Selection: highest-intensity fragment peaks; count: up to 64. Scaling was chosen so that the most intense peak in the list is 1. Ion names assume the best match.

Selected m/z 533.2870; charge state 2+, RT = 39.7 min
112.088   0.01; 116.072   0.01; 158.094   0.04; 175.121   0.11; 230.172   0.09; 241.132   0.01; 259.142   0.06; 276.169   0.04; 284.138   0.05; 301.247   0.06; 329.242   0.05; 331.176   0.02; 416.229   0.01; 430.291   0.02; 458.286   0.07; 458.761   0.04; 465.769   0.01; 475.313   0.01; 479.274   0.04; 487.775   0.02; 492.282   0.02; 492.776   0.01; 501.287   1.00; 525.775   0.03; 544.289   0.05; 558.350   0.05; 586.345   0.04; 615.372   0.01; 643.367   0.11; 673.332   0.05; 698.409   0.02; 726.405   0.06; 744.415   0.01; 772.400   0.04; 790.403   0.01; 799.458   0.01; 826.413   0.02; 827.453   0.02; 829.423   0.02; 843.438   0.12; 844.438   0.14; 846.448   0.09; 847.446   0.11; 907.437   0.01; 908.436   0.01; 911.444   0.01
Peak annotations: 175.121 (y1 +R), 276.169 (y2 +T), 329.242 (b1 +[TMT6plex]-V), 458.286 (b2 +E), 586.345 (b3 +Q), 643.367 (b4 +G), 790.403 (b5 +M[Oxidation]), 158.094 (y1-NH3), 259.142 (y2-NH3), 416.229 (y4-CH4SO), 544.289 (y5-CH4SO), 673.332 (y6-CH4SO), 726.405 (b5-CH4SO), 772.400 (b5-H2O), 827.453 (b6-CH4SO), 301.247 (a1), 430.291 (a2), 558.350 (a3), 615.372 (a4), 501.287 (prec-CH4SO++), 112.088 (imm. R-NH3), 230.172 (tag ion)
Matches: {"[TMT6plex]-VEQGM[Oxidation]TR": 0.99}
PTMs: a TMT 6/10/11-plex tag on the N-terminus and oxidation on M5
Chemical formula: C40[13C]4H77N12[15N]O15S
Precursor error: +10.0 ppm
Cleavages seen: 6 of 6
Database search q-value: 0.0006
Protein match: Exodeoxyribonuclease 7 large subunit (xseA, Q24V00)
Position in protein: 327-333
Measured neutral mass: 1064.559 Da
Stretches of unproven order: none

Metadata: Derived from Desulfitobacterium hafniense DCB-2. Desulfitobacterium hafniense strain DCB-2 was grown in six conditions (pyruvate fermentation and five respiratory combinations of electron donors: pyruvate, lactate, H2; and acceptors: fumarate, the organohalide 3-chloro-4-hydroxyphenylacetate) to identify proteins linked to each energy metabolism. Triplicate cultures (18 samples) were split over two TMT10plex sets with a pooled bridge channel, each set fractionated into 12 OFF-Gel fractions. Enzyme: trypsin. Acquisition details: instrument Orbitrap Fusion Lumos, fragmentation HCD.